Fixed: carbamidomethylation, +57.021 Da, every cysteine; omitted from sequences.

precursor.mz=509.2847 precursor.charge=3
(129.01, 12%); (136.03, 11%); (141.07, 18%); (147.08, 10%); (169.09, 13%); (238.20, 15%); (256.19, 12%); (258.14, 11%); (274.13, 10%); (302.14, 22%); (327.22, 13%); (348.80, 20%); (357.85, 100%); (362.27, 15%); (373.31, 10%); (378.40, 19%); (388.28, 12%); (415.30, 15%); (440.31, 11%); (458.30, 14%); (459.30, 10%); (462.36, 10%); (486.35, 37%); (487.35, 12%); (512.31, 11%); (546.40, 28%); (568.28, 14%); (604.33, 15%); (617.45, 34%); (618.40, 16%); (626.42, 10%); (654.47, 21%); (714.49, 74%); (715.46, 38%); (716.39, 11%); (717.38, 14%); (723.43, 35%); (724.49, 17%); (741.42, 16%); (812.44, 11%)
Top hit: APGFLPASAPASALQK - 99%
Mods: none
Monoisotopic mass: 1524.8300 Da
Precursor error: +1.5 ppm
Bonds covered: 10 of 15
Species: Toxoplasma gondii
Observed mass: 1524.832 Da
Peak labels:
  141.07 a2
  147.08 y1
  169.09 b2
  357.85 y7++
  362.27 b8-H2O++
  373.31 b4
  388.28 y3
  458.30 a5
  486.35 b5
  487.35 b5 isotope
  546.40 y5
  617.45 y6
  618.40 y6 isotope
  626.42 b14++ or a7
  654.47 b7
  714.49 y7
  715.46 y7 isotope
  723.43 b8-H2O
  724.49 b8-H2O isotope
  741.42 b8
  812.44 b9

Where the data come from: This one is from Toxoplasma gondii. The proteins were cleaved with trypsin. The measurements were made on Orbitrap Eclipse. The fragment scans are low resolution (about ±0.5 m/z).